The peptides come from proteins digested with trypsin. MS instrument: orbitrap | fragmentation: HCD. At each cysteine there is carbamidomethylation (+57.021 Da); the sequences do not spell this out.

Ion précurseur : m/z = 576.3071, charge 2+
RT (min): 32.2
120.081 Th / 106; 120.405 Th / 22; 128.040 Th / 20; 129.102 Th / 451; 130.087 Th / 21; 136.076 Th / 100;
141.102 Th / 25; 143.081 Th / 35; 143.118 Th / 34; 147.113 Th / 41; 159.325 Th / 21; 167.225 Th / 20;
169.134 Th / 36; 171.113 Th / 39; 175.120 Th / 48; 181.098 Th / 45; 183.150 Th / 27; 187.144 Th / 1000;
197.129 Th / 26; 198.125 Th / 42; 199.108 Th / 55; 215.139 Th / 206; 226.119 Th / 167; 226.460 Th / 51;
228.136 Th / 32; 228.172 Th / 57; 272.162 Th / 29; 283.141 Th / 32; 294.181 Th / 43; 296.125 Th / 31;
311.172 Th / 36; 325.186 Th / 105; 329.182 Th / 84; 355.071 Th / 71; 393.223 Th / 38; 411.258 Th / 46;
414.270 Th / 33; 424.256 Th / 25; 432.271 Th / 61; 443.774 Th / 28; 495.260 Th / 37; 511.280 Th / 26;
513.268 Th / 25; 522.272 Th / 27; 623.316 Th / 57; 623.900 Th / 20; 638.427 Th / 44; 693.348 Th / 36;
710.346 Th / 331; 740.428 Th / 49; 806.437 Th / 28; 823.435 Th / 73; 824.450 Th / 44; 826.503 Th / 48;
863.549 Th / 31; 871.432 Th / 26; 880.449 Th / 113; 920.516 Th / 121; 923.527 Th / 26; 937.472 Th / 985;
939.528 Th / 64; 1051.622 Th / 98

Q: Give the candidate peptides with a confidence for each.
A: TLGGISTEFAR - very high, 99%

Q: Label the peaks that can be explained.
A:
* 120.081 = imm F
* 143.118 = int LG-CO
* 171.113 = int LG
* 175.120 = y1
* 187.144 = a2
* 197.129 = b2-H2O
* 215.139 = b2
* 228.136 = int LGG
* 272.162 = b3
* 311.172 = b4-H2O
* 329.182 = b4
* 393.223 = y3
* 424.256 = b5-H2O
* 511.280 = b6-H2O
* 522.272 = y4
* 623.316 = y5
* 710.346 = y6
* 823.435 = y7
* 880.449 = y8
* 937.472 = y9

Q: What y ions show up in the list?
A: y1, y3, y4, y5, y6, y7, y8 and y9.

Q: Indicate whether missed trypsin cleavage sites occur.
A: No site was missed.

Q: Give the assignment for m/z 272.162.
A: Ion: b3. m/z: 272.162. Corresponds to the first 3 residues (TLG), charge 1+.

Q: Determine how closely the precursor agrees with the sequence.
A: m/z (calc) = 576.3064; error = +1.2 ppm.